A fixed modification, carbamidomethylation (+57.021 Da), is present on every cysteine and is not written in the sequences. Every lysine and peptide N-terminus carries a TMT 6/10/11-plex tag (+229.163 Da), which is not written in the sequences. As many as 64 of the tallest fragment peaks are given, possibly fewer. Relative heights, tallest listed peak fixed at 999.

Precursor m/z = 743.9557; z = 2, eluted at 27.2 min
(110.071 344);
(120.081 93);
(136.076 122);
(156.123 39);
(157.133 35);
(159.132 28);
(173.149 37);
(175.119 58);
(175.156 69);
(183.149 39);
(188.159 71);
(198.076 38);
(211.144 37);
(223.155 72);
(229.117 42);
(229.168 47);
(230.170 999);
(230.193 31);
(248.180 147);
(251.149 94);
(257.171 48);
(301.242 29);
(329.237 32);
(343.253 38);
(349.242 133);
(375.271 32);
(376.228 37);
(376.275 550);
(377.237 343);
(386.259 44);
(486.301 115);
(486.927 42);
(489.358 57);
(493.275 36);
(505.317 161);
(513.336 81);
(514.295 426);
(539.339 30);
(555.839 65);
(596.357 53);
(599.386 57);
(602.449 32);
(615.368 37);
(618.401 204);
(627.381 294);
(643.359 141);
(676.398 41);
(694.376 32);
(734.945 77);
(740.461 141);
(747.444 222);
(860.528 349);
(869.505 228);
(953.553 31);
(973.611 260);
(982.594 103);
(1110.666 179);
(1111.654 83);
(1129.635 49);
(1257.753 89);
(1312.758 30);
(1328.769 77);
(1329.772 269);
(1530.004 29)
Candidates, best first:
- FHLLELEK (99%)
PTMs: only the fixed ones; Formula: C65[13C]8H117N13[15N]2O17; Calculated mass: 1485.8961 Da; Bond coverage: 7 of 7; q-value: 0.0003; Observed mass: 1485.897 Da; Order not fixed by the main ion series: none
Explained peaks: 230.17 (whole tag), 376.28 (y1), 514.30 (b2), 860.53 (y5), 110.07 (immonium H), 377.24 (b1), 627.38 (b3), 973.61 (y6), 869.51 (b5), 747.44 (y4), 618.40 (y3), 1110.67 (y7), 505.32 (y2), 740.46 (b4), 349.24 (a1), 486.30 (a2), 982.59 (b6), 251.15 (internal HL), 120.08 (immonium F), 734.95 (precursor-H2O^2), 223.16 (internal HL-CO), 555.84 (y7^2), 599.39 (a3), 493.28 (internal HLLE)

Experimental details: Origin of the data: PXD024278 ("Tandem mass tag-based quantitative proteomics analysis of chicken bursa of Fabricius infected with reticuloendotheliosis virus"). The sample was sourced from Gallus gallus. The sample: strain: specific-pathogen-free chicken; material: bursa of Fabricius; fraction: 5. The proteins had been digested by trypsin. Instrument: Q Exactive Plus; fragmentation: HCD.